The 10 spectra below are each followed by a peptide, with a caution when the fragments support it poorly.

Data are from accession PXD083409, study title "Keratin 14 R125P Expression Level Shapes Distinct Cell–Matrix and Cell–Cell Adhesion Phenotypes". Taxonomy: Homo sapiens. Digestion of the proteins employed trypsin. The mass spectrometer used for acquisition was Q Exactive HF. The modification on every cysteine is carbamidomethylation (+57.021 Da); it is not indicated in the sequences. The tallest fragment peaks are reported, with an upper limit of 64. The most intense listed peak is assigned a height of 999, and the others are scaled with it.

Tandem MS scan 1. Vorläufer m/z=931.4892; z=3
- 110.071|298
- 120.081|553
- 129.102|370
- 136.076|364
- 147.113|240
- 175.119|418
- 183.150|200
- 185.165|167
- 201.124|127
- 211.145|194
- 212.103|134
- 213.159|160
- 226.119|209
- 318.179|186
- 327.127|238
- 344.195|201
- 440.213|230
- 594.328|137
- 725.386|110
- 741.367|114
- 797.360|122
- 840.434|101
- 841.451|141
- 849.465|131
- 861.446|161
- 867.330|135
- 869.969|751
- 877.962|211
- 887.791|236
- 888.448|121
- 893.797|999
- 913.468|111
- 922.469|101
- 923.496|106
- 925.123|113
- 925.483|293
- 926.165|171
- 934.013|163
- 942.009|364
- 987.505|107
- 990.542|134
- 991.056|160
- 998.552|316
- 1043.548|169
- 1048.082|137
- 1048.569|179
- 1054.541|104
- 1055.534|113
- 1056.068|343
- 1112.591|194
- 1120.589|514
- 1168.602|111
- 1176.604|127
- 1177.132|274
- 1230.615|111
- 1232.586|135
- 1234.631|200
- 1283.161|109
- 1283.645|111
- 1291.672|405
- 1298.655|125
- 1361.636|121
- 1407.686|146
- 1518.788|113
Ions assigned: no ion series assigned
First choice: no peptide assigned

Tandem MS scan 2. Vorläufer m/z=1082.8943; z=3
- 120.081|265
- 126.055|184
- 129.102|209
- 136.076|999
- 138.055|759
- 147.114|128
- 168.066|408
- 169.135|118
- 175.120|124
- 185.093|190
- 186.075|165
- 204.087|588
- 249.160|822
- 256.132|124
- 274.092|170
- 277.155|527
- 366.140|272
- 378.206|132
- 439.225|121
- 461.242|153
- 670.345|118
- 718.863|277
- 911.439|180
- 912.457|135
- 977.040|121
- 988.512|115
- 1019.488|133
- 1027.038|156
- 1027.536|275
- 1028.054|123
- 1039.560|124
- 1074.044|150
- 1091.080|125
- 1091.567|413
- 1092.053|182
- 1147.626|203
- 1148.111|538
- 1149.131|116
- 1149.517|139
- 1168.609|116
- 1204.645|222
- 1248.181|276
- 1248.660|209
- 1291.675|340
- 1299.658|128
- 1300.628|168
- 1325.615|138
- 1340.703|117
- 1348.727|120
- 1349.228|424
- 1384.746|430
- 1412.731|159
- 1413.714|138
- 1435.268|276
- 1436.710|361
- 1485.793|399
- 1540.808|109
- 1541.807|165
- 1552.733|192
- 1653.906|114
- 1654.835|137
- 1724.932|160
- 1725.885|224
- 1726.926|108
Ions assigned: [(147.114, "y1"), (439.225, "y3"), (911.439, "y7"), (1039.560, "y8"), (1299.658, "y10"), (1412.731, "y11"), (1654.835, "y13"), (1725.885, "y14"), (1027.536, "y17^2"), (1091.567, "y18^2"), (1148.111, "y19^2"), (1204.645, "y20^2"), (1248.181, "y21^2"), (1291.675, "y22^2"), (1435.268, "y25^2"), (1485.793, "y26^2"), (277.155, "b2"), (378.206, "b3"), (1168.609, "b21^2"), (129.102, "y1-H2O"), (1340.703, "y23-NH3^2"), (461.242, "b4-H2O"), (1541.807, "b27-H2O^2"), (249.160, "a2"), (136.076, "immonium Y")]
First choice: YLTTADSSLLQTNIALQ[+0.9840]LMEKSQKEYEK (0.85)

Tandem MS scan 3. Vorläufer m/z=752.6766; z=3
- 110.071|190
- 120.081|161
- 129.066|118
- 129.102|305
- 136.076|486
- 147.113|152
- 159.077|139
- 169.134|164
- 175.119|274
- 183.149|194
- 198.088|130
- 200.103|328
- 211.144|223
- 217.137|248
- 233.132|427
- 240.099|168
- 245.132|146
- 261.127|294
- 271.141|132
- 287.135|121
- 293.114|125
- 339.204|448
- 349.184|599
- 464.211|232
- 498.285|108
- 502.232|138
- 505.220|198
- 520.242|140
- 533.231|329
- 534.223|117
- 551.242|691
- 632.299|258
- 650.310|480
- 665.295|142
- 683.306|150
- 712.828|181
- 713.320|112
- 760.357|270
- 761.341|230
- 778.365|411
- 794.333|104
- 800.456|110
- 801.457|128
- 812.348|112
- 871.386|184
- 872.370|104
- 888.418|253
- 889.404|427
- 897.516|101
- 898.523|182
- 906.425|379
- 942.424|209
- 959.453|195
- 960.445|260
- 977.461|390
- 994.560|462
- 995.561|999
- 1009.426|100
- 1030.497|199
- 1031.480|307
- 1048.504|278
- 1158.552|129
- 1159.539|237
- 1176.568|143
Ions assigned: no ion series assigned
First choice: none found

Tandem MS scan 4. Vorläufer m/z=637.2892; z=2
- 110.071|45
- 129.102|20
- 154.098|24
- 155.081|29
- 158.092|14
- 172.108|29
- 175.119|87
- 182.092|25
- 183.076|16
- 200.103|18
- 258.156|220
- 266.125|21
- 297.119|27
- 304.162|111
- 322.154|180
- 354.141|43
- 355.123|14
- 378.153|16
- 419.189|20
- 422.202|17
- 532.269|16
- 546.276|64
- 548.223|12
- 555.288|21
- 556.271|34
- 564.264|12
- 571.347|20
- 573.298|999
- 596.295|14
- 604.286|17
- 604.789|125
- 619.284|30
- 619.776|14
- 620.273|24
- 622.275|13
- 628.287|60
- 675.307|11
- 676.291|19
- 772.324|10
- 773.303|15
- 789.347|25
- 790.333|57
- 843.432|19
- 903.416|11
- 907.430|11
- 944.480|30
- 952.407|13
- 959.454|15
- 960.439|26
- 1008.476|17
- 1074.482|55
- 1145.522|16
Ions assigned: [(175.119, "y1"), (304.162, "y2"), (419.189, "y3"), (676.291, "y5"), (790.333, "y6"), (903.416, "y7"), (960.439, "y8"), (1074.482, "y9"), (1145.522, "y10"), (200.103, "b2"), (158.092, "y1-NH3"), (772.324, "y6-H2O"), (773.303, "y6-NH3"), (182.092, "b2-H2O"), (183.076, "b2-NH3"), (297.119, "b3-NH3"), (354.141, "b4-NH3"), (952.407, "b9-H2O"), (172.108, "a2"), (628.287, "prec-H2O^2")]
First choice: QANGLNQEN[+0.9840]ER (0.99)

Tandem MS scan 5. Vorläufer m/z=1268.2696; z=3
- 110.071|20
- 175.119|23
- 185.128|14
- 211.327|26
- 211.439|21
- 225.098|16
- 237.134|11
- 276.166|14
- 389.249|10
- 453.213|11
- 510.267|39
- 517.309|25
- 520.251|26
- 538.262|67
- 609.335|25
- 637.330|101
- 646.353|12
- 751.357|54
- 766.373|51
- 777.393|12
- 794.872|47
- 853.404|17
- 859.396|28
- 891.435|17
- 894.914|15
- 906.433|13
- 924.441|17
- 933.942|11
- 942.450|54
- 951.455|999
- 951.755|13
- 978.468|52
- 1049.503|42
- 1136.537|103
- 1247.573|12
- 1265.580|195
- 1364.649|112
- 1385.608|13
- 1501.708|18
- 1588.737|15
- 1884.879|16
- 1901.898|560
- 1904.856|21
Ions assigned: no ion series assigned
First choice: no reliable match

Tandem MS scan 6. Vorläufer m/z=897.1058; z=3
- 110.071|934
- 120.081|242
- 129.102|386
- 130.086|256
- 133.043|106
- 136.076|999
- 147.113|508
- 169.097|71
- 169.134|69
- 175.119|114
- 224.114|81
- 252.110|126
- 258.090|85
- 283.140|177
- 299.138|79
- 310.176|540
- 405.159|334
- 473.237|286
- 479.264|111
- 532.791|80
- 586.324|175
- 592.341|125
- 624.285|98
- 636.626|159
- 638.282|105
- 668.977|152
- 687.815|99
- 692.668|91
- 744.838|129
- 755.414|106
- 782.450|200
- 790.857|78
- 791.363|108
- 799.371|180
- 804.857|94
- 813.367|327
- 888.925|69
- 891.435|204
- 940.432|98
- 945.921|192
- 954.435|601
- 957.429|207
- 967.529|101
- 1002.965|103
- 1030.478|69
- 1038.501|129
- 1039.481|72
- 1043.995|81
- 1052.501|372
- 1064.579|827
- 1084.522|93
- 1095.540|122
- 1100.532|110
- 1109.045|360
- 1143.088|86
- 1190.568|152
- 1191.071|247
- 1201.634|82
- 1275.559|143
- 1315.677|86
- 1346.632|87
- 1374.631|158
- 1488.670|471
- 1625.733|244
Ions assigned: no ion series assigned
First choice: unassigned

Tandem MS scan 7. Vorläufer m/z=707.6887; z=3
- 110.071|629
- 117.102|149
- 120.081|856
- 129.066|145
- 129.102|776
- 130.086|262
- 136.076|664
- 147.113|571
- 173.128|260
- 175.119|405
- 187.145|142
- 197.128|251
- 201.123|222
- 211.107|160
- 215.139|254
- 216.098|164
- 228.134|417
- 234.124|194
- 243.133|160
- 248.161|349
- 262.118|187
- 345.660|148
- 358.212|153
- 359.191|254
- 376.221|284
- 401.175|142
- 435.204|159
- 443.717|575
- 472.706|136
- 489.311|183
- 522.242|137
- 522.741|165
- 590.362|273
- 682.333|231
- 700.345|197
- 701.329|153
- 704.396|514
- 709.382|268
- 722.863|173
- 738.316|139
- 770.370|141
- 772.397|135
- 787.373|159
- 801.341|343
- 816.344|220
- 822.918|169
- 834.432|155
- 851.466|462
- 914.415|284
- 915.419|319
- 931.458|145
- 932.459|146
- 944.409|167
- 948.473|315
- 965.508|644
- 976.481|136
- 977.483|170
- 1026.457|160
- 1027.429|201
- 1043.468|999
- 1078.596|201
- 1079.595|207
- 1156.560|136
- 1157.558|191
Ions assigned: [(147.113, "y1"), (248.161, "y2"), (376.221, "y3"), (489.311, "y4"), (590.362, "y5"), (704.396, "y6"), (851.466, "y7"), (965.508, "y8"), (1078.596, "y9"), (228.134, "b2"), (801.341, "b6"), (401.175, "b6^2"), (1043.468, "b8"), (522.242, "b8^2"), (1156.560, "b9"), (129.102, "y1-H2O"), (130.086, "y1-NH3"), (358.212, "y3-H2O"), (359.191, "y3-NH3"), (834.432, "y7-NH3"), (948.473, "y8-NH3"), (211.107, "b2-NH3"), (1026.457, "b8-NH3"), (700.345, "b11-H2O^2"), (187.145, "int TL-CO"), (197.128, "int TL-H2O"), (215.139, "int TL"), (216.098, "int NT"), (234.124, "int NF-CO"), (243.133, "int LE"), (262.118, "int NF"), (120.081, "immonium F"), (522.741, "b8^2+i"), (1079.595, "y9+i"), (1157.558, "b9+i")]
First choice: VQEK[+27.9949]CQLEINFNTLQTK (0.75)

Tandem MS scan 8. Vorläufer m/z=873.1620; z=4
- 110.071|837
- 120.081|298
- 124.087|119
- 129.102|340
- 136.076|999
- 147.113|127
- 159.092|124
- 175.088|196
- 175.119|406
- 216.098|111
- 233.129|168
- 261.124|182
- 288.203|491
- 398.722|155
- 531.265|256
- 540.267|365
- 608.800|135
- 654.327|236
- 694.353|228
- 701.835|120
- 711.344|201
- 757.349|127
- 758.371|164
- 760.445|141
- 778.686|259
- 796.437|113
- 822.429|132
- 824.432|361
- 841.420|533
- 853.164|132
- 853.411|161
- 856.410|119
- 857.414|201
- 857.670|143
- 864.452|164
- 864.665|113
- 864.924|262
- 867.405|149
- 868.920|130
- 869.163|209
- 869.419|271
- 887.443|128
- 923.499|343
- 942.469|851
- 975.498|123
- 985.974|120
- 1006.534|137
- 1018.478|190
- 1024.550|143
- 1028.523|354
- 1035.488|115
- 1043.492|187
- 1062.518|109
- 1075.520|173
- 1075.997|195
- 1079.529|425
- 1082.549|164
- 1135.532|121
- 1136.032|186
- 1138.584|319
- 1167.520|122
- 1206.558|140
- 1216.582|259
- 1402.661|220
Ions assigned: [(175.119, "y1"), (288.203, "y2"), (694.353, "y5"), (841.420, "y6"), (942.469, "y7"), (1079.529, "y8"), (540.267, "y8^2"), (1216.582, "y9"), (608.800, "y9^2"), (1402.661, "y10"), (701.835, "y10^2"), (758.371, "y11^2"), (822.429, "y12^2"), (261.124, "b2"), (923.499, "b8"), (1024.550, "b9"), (1138.584, "b10"), (531.265, "y8-H2O^2"), (1167.520, "y17-H2O^2"), (1006.534, "b9-H2O"), (1035.488, "b17-H2O^2"), (233.129, "a2"), (216.098, "int TN"), (110.071, "immonium H"), (120.081, "immonium F"), (136.076, "immonium Y"), (159.092, "immonium W")]
First choice: YPIEHGIITNW[+15.9949]DDM[+15.9949]EKIWHHTFYNELR (0.70)

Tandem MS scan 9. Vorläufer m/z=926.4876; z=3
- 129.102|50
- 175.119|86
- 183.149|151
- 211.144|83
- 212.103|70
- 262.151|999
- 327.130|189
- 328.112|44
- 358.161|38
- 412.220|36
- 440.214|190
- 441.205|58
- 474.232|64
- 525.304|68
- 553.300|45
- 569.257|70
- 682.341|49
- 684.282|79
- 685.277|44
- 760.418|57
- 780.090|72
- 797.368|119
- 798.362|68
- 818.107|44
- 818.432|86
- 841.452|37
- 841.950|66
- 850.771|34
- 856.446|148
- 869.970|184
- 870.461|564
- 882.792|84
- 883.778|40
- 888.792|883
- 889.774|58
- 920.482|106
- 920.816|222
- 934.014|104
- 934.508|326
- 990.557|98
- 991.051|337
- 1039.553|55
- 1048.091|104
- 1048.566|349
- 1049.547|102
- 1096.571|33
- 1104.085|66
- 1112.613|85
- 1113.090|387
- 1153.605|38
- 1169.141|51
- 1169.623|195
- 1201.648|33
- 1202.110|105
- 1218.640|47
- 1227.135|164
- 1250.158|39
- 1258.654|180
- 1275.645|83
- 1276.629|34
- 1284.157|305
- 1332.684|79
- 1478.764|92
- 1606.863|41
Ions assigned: [(175.119, "y1"), (262.151, "y2"), (474.232, "y4"), (760.418, "y13^2"), (841.950, "y14^2"), (870.461, "y15^2"), (934.508, "y16^2"), (991.051, "y17^2"), (1048.566, "y18^2"), (1113.090, "y19^2"), (1169.623, "y20^2"), (1227.135, "y21^2"), (818.432, "y21^3"), (1284.157, "y22^2"), (856.446, "y22^3"), (1332.684, "y23^2"), (888.792, "y23^3"), (211.144, "b2"), (440.214, "b4"), (553.300, "b5"), (682.341, "b6"), (797.368, "b7"), (1201.648, "y10-NH3"), (1039.553, "y18-H2O^2"), (1104.085, "y19-H2O^2"), (1275.645, "y22-NH3^2"), (1250.158, "b22-NH3^2"), (183.149, "a2"), (412.220, "a4"), (525.304, "a5"), (920.482, "prec-H2O^3"), (920.816, "prec-NH3^3"), (212.103, "int PN"), (327.130, "int PND"), (358.161, "int DLE"), (569.257, "int PNDLE"), (684.282, "int PNDLED")]
First choice: LPNDLEDLKGYTSLSLFLQRPN[+0.9840]SR (0.99)

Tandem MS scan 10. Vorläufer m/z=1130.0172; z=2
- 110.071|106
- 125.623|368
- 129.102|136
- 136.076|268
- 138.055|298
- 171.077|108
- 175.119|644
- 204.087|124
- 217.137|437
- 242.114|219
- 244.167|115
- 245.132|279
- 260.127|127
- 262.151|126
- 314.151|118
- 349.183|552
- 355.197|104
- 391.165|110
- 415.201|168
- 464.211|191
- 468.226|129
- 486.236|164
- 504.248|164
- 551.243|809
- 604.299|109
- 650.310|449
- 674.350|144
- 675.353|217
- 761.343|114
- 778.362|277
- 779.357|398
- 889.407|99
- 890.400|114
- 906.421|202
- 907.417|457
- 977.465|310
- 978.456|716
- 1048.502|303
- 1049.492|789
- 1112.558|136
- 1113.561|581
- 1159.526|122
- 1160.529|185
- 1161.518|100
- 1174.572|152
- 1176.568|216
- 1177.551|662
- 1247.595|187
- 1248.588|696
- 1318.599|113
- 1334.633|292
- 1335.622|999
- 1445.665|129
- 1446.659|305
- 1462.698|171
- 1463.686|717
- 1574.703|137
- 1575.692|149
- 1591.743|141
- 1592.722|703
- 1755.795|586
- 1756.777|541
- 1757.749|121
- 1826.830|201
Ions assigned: [(175.119, "y1"), (262.151, "y2"), (349.183, "y3"), (464.211, "y4"), (551.243, "y5"), (650.310, "y6"), (779.357, "y7"), (907.417, "y8"), (978.456, "y9"), (1049.492, "y10"), (1177.551, "y11"), (1248.588, "y12"), (1335.622, "y13"), (1463.686, "y14"), (1592.722, "y15"), (1755.795, "y16"), (1826.830, "y17"), (245.132, "b2"), (504.248, "b5"), (761.343, "y7-H2O"), (889.407, "y8-H2O"), (890.400, "y8-NH3"), (1159.526, "y11-H2O"), (1160.529, "y11-NH3"), (1318.599, "y13-NH3"), (1445.665, "y14-H2O"), (1446.659, "y14-NH3"), (1574.703, "y15-H2O"), (1575.692, "y15-NH3"), (314.151, "b3-H2O"), (415.201, "b4-H2O"), (486.236, "b5-H2O"), (778.362, "b7-H2O"), (906.421, "b8-H2O"), (1334.633, "b13-H2O"), (1462.698, "b14-H2O"), (1591.743, "b15-H2O"), (217.137, "a2"), (242.114, "int STA-H2O"), (260.127, "int STA"), (136.076, "immonium Y")]
First choice: MLSTAYEQSAQAAQQ[+0.9840]VSDSSR (0.80); else MLSTAYEQSAQAAQ[+0.9840]QVSDSSR (0.15)